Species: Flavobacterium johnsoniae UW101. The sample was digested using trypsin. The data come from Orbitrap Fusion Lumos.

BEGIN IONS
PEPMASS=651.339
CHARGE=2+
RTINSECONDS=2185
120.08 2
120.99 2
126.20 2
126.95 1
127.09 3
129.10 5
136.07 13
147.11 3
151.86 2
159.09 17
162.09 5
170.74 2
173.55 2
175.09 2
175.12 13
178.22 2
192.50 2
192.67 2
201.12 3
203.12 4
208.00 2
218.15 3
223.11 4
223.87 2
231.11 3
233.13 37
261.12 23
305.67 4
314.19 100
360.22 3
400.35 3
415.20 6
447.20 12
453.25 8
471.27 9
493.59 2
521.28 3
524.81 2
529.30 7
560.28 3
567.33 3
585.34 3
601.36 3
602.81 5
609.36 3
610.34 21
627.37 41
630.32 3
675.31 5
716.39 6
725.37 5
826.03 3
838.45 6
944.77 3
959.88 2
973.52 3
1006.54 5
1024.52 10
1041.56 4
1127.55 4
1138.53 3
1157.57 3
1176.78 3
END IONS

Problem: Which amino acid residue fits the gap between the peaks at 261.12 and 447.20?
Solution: The peaks are 186.08 apart, matching tryptophan (W) with residue mass 186.08.

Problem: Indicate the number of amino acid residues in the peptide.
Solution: Its length is 10 residues.

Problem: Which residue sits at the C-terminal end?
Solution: That is arginine (R).

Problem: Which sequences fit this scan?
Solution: [Delta:H(2)C(2)]-AYWLDPAQRR [highly likely]

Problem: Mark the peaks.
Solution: y1 (175.12) | y5 (627.37) | y5²⁺ (314.19) | y8 (1041.56) | y8²⁺ (521.28) | y9²⁺ (602.81) | b2 (261.12) | b3 (447.20) | b4 (560.28) | b5 (675.31) | b9 (1127.55) | y5-NH3 (610.34) | y5-NH3²⁺ (305.67) | y6-NH3 (725.37) | y7-NH3 (838.45) | y8-NH3 (1024.52) | a2 (233.13) | int(WLD) (415.20) | int(PAQR) (453.25) | Y immonium (136.07) | W immonium (159.09)

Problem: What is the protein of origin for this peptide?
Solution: GldJ (gldJ, A5FJM9), residues 520 to 529.

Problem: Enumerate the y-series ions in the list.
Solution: y1, y5, y8 and y9.